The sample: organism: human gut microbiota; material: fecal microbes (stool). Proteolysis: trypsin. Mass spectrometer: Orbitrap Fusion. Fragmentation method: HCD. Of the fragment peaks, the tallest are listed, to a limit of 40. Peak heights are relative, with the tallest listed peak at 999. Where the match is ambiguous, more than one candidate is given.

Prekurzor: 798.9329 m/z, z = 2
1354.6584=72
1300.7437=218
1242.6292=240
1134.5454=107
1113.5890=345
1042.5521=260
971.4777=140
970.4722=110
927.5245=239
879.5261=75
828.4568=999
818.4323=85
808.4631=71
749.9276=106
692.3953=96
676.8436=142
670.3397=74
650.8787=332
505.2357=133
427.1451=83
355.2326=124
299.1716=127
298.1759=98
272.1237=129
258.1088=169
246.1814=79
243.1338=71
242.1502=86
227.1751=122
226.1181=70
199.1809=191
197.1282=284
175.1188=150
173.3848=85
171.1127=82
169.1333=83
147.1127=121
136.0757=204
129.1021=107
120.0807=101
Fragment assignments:
mz,ion
175.1188,y1 +R
505.2357,y4 +SNE
828.4568,y7 +PLL
927.5245,y8 +V
1042.5521,y9 +D
1113.5890,y10 +A
1242.6292,y11 +E
227.1751,b2 +IL
355.2326,b3 +Q
670.3397,b6 +EAD
676.8436,y12-H2O++
199.1809,a2
169.1333,internal VP-CO
197.1282,internal VP
242.1502,internal LQ
258.1088,internal QE
Proposed peptide: ILQEADVPLLSNER [0.99]
Mods: none; Elemental formula: C69H117N19O24; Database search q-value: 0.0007; Neutral mass: 1595.851 Da; Termini: one end was not made by the enzyme